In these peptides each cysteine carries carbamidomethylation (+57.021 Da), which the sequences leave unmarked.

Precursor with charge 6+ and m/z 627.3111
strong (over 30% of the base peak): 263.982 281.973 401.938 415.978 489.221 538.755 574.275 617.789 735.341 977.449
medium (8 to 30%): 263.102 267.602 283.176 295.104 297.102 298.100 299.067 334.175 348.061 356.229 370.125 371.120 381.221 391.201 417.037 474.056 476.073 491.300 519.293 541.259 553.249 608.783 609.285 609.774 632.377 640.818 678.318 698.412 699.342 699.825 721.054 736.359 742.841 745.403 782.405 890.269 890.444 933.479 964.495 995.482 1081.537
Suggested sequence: GKGIYLWDVEGRKYFDFLSSYSAVNQGHCHPK (prob. 0.90)
Calculated mass: 3757.8100 Da
Error: +3.4 ppm
Matched intensity: 51%
Backbone bonds with an ion: 14 of 31
Taxon: Homo sapiens
Assigned peaks:
  617.789 y11 2+
  574.275 y10 2+
  489.221 y8 2+
  538.755 y9 2+
  735.341 y6
  977.449 y8
  632.377 b6
  678.318 y5
  519.293 b5
  541.259 y4
  933.479 b8
  263.102 internal FD
  356.229 b4
  609.285 y11-NH3 2+
  742.841 y13 2+
  964.495 b16 2+
  334.175 internal GIY
  608.783 y11-H2O 2+
  491.300 a5
  298.100 internal HC
  381.221 y3

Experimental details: Organisms in this study: Homo sapiens and Mus musculus. The protease used was trypsin. Acquired on Q Exactive.